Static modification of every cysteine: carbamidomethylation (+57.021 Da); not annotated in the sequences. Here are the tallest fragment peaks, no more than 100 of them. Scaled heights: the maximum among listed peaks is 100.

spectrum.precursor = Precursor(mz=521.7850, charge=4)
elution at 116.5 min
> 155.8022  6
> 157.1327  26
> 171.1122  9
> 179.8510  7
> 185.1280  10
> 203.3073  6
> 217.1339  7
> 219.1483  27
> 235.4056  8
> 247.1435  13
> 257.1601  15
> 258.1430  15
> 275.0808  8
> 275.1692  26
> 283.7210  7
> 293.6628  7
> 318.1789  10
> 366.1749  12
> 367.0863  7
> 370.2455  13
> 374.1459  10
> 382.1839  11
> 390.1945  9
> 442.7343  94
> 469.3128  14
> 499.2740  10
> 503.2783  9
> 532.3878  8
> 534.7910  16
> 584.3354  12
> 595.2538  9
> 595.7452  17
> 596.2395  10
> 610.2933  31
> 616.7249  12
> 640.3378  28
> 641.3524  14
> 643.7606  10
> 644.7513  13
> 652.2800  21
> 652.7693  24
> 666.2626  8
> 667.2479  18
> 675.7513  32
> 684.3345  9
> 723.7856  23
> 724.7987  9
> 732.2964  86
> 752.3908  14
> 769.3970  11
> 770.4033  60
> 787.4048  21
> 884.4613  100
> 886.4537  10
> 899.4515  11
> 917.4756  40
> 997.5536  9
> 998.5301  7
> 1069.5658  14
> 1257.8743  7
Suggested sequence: KLQVN(+0.98)GEFVALPFHLDQK (prob. 98%)
Elemental formula: C97H150N24O27; Share of listed intensity explained: 64%; Bond coverage: 14 of 17; Protein match: Mucin-2 (Fcgbp, E9Q9C6); Residues: 1730-1747; Measured neutral mass: 2083.111 Da; Order taken from the database: K1-Q3, Q17-K18
What each peak is: y2+ (275.1692), y3+ (390.1945), y4+ (503.2783), y5+ (640.3378), y6+ (787.4048), y7+ (884.4613), y7++ (442.7343), y8+ (997.5536), y8++ (499.2740), y9++ (534.7910), b3+ (370.2455), b4+ (469.3128), b5+ (584.3354), b6+ (641.3524), b7+ (770.4033), b8+ (917.4756), y2-H2O+ (257.1601), y2-NH3+ (258.1430), y6-H2O+ (769.3970), b7-H2O+ (752.3908), b8-H2O+ (899.4515), b9-H2O+ (998.5301), b10-H2O+ (1069.5658), int(AL-CO) (157.1327), int(VA) (171.1122), int(AL) (185.1280), int(FV-CO) (219.1483), int(FV) (247.1435), int(FVA) (318.1789), int(HLD) (366.1749), int(PFH) (382.1839), int(PFHLD) (610.2933)

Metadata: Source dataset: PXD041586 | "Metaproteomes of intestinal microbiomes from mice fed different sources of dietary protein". Conditions of this sample: strain: C57BL/6J; material: feces; treatment: 20% casein protein diet. The digesting enzyme was trypsin. Data were collected with HCD fragmentation on Q Exactive HF.